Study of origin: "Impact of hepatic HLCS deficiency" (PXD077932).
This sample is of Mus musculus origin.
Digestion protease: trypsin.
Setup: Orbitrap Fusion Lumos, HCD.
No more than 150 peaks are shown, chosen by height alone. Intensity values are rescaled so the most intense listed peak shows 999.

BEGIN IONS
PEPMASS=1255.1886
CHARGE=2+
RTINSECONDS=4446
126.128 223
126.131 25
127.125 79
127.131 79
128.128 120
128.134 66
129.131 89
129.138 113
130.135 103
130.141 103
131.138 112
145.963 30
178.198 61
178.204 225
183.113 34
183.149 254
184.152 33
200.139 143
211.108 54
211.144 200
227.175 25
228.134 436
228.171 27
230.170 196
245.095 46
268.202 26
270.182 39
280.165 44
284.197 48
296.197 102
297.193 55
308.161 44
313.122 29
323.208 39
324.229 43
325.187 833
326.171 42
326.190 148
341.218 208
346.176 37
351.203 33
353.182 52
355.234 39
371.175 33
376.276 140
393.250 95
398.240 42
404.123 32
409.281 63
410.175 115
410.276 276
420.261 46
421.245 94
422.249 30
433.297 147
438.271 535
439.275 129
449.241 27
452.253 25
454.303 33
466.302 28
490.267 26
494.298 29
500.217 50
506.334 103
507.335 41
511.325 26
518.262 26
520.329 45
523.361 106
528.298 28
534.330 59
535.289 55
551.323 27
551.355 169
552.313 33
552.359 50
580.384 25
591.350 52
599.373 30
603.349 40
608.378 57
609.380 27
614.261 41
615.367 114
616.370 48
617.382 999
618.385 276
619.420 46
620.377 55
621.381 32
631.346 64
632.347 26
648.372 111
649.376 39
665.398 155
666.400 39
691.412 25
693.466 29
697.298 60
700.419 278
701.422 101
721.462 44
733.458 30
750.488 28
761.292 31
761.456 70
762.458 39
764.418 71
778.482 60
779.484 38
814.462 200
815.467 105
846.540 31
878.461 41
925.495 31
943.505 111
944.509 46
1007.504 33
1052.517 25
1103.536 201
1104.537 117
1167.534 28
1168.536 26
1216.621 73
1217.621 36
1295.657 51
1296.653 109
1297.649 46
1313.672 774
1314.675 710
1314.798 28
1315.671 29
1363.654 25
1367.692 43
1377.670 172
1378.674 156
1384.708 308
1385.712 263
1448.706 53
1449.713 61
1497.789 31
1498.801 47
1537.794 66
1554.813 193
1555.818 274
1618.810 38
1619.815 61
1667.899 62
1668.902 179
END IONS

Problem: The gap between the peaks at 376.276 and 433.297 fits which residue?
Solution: They sit 57.021 apart, and that matches glycine (G) (residue mass 57.021).

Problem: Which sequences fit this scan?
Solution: LNLPINIIGLAPLC(cam)ENM(ox)PSGK(tmt) (prob. 99%)

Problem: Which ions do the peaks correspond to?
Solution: reporter 126.128 | reporter 126.131 | reporter 127.125 | reporter 127.131 | reporter 128.128 | reporter 128.134 | reporter 129.131 | reporter 129.138 | reporter 130.135 | reporter 130.141 | reporter 131.138 | a2 200.139 | b2-NH3 211.108 | b2 228.134 | intact tag 230.170 | IIG internal 284.197 | b3-H2O 323.208 | LPI internal 324.229 | NLP internal 325.187 | NLP internal iso1 326.190 | b3 341.218 | IGLA internal 355.234 | PLC(cam) internal 371.175 | y1 376.276 | NIIG internal 398.240 | C(cam)EN internal 404.123 | a4 410.276 | b4-H2O 420.261 | b4-NH3 421.245 | b4-NH3 iso1 422.249 | y2 433.297 | b4 438.271 | b4 iso1 439.275 | INII internal 454.303 | PLC(cam)E internal 500.217 | y3 520.329 | a5 523.361 | b5-NH3 534.330 | b5 551.355 | b5 iso1 552.359 | y4-H2O 599.373 | PINIIG internal 608.378 | PINIIG internal iso1 609.380 | PLC(cam)EN internal 614.261 | y4 617.382 | y4 iso1 618.385 | b6-NH3 648.372 | b6-NH3 iso1 649.376 | b6 665.398 | b6 iso1 666.400 | y5-CH4SO 700.419 | y5-CH4SO iso1 701.422 | a7 750.488 | PLC(cam)ENM(ox) internal 761.292 | b7-NH3 761.456 | b7-NH3 iso1 762.458 | y5 764.418 | b7 778.482 | b7 iso1 779.484 | y6-CH4SO 814.462 | y6-CH4SO iso1 815.467 | y6 878.461 | y7-CH4SO 943.505 | y7-CH4SO iso1 944.509 | y7 1007.504 | y8-CH4SO 1103.536 | y8-CH4SO iso1 1104.537 | y8 1167.534 | y8 iso1 1168.536 | y9-CH4SO 1216.621 | y9-CH4SO iso1 1217.621 | y10-CH4SO 1313.672 | y10-CH4SO iso1 1314.675 | y10-CH4SO iso2 1315.671 | y10 1377.670 | y10 iso1 1378.674 | y11-CH4SO 1384.708 | y11-CH4SO iso1 1385.712 | y11 1448.706 | y11 iso1 1449.713 | y12-CH4SO 1497.789 | y12-CH4SO iso1 1498.801 | y13-CH4SO 1554.813 | y13-CH4SO iso1 1555.818 | y13 1618.810 | y13 iso1 1619.815 | y14-CH4SO 1667.899

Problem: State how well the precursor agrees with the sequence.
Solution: m/z calculated: 1255.1896. Resulting error: -0.8 ppm.

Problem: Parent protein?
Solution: Cytosol aminopeptidase (Lap3, Q9CPY7), residues 322 to 342.